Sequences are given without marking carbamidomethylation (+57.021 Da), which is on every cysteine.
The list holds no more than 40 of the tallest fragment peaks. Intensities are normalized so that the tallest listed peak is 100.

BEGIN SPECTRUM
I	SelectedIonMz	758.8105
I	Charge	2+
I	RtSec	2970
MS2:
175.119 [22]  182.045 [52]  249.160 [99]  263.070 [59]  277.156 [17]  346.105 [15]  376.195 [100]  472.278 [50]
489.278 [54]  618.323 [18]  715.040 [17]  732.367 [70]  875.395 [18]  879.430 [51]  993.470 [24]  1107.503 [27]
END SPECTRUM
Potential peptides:
1. DM(ox)M(ox)NNFNELSNR | almost certain
Formula: C59H93N19O24S2
Error: -1.2 ppm
Cleavages seen: 9 of 11
Source protein: Uncharacterized protein (THAPSDRAFT_4225, B8C199)
Residues: 339-350
Observed mass: 1515.606 Da
Identified fragments:
y1	175.119
b2	263.070
b3-64	346.105
y3	376.195
y4	489.278
y5	618.323
y6	732.367
y7	879.430
y8	993.470
y9	1107.503

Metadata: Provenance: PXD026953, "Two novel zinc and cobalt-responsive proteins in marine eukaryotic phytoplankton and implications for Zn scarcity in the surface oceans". Sample conditions: organism: Thalassiosira pseudonana; strain: CCMP1335; material: whole cells; treatment: cobalt added (no zinc); time: log phase; medium: EDTA-buffered trace metal seawater medium. Protein cleavage by trypsin. Instrument for these spectra: Q Exactive.